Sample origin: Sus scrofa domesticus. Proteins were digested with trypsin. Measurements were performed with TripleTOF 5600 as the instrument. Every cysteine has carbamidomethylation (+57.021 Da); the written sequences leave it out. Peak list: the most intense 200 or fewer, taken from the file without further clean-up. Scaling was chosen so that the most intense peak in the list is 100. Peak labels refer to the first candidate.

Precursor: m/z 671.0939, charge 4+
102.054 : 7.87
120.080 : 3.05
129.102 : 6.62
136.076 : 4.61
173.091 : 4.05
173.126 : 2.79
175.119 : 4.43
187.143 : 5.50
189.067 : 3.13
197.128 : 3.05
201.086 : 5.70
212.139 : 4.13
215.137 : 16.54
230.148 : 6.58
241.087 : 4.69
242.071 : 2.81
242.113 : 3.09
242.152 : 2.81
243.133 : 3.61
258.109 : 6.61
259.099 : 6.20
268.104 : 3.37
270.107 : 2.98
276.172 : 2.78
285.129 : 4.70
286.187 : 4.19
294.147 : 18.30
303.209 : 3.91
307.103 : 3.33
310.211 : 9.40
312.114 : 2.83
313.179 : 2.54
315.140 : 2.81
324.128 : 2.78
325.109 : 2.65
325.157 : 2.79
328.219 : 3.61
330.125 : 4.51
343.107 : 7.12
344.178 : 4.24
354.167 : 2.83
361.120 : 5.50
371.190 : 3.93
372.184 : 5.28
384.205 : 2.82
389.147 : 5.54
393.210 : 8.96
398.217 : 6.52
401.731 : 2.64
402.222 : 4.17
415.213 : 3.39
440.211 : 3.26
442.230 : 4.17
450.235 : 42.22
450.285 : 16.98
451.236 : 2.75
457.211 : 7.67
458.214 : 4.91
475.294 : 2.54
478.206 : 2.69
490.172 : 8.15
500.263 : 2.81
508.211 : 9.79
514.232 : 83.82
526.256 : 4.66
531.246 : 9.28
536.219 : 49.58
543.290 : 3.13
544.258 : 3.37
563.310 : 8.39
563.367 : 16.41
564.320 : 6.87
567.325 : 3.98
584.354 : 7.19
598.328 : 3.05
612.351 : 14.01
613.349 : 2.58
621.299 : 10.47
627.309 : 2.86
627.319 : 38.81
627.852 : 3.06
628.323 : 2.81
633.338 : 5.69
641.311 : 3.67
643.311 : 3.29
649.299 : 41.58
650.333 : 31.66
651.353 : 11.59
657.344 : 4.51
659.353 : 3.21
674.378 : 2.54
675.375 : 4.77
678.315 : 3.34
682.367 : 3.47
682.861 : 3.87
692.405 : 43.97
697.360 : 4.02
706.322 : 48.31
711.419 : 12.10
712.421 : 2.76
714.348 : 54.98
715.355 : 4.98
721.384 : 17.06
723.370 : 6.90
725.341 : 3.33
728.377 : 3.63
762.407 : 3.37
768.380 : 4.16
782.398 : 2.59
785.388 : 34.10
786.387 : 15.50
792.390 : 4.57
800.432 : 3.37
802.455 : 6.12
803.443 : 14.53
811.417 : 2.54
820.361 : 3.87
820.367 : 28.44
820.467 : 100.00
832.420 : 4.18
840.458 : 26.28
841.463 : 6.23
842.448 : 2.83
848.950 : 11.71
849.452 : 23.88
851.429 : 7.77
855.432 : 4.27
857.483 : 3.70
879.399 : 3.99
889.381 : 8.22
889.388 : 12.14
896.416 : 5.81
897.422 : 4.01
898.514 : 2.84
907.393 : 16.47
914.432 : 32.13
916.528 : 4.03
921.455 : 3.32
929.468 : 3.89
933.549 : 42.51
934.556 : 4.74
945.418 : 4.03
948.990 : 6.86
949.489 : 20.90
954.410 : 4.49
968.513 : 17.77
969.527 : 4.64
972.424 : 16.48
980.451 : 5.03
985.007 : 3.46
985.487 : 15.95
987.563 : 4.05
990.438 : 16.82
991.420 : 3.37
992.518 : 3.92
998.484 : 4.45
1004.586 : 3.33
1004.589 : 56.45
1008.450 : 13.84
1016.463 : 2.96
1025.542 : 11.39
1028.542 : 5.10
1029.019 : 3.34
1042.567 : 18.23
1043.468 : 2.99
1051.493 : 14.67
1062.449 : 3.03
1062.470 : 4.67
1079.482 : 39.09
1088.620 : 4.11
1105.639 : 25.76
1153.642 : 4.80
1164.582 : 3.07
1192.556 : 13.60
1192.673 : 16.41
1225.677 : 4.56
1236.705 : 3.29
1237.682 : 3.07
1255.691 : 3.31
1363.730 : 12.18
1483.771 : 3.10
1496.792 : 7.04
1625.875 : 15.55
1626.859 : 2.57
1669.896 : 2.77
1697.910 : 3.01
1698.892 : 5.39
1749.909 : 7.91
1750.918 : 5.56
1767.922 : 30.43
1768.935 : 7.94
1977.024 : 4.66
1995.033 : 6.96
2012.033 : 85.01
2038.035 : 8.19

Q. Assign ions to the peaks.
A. 294.147 y2+; 457.211 y3+; 514.232 y4+; 627.319 y5+; 714.348 y6+; 785.388 y7+; 914.432 y8+; 921.455 y17++; 215.137 b2+; 328.219 b3+; 475.294 b4+; 612.351 b5+; 711.419 b6+; 840.458 b7+; 968.513 b8+; 1025.542 b9+; 1153.642 b10+; 627.852 b11++; 1496.792 b13+; 1625.875 b14+; 848.950 b15++; 1767.922 b16+; 948.990 b17++; 723.370 b20+++; 129.102 y1-H2O+; 230.148 y2-CH4SO+; 393.210 y3-CH4SO+; 450.235 y4-CH4SO+; 721.384 y7-CH4SO+; 896.416 y8-H2O+; 197.128 b2-H2O+; 310.211 b3-H2O+; 675.375 b12-H2O++; 1749.909 b16-H2O+; 2038.035 b19-NH3+; 187.143 a2+; 584.354 a5+; 384.205 FHV internal; 398.217 LFH internal; 102.054 immonium E; 120.080 immonium F; 136.076 immonium Y; 451.236 y4-CH4SO+ isotope; 458.214 y3+ isotope; 613.349 b5+ isotope; 628.323 y5+ isotope; 712.421 b6+ isotope; 715.355 y6+ isotope; 786.387 y7+ isotope; 841.463 b7+ isotope; 897.422 y8-H2O+ isotope; 1750.918 b16-H2O+ isotope; 1768.935 b16+ isotope

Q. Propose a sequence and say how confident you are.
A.
1. LTLFHVEQGKTLEEAAEASLGYM(+15.99)K (high)

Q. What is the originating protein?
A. Isoaspartyl peptidase/L-asparaginase (ASRGL1, A0A4X1VGM4), residues 246 to 269; number of other genes with the same peptide: 3.